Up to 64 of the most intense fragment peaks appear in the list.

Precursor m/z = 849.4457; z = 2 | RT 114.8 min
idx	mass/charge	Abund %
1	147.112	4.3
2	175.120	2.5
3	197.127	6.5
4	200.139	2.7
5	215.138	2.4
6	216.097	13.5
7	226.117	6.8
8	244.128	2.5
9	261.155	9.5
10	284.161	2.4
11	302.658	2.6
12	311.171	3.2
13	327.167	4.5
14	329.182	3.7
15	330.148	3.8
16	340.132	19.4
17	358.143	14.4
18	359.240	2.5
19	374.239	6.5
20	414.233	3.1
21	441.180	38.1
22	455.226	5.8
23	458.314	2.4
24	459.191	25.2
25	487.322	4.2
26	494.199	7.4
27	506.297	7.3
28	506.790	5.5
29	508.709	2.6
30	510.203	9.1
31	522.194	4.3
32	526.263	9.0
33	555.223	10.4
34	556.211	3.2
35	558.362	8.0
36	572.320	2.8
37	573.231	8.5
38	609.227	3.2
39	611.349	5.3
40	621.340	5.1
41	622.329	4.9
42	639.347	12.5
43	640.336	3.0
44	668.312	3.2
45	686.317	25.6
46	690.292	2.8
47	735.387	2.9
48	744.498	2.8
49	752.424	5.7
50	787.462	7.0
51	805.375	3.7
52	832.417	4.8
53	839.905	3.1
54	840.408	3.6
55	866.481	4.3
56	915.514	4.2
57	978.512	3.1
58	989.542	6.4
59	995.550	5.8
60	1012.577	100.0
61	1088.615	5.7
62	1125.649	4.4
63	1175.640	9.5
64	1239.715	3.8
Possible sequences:
#1 C[Pyro-carbamidomethyl]TLTNIPQTQALLNK | moderate
Observed mass: 1696.877 Da
Annotated peaks:
y1+: 147.11
internal TL-H2O: 197.13
internal TL: 215.14
internal TN: 216.10
internal PQ: 226.12
y2-NH3+: 244.13
y2+: 261.16
internal LTN-H2O: 311.17
internal PQT: 327.17
internal LTN: 329.18
a3+: 330.15
b3-H2O+: 340.13
b3+: 358.14
y3+: 374.24
internal TQAL: 414.23
b4-H2O+: 441.18
internal PQTQ: 455.23
b4+: 459.19
y4+: 487.32
y9++: 506.79
internal PQTQA: 526.26
b5-H2O+: 555.22
b5-NH3+: 556.21
y5+: 558.36
b5+: 573.23
y11-H2O++: 611.35
internal PQTQAL: 639.35
b6-H2O+: 668.31
b6+: 686.32
y7+: 787.46
y8+: 915.51
y9-NH3+: 995.55
y9+: 1012.58
y10+: 1125.65
y11+: 1239.72

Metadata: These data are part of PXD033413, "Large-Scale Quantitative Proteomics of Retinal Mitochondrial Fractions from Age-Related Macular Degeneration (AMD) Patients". The origin of the sample is Homo sapiens. Experimental condition: material: retinal pigment epithelium, organelle-enriched fraction; clinical group: early AMD (Minnesota Grading System stage 2). Protein cleavage by trypsin. The measurements were made on Orbitrap Fusion Lumos.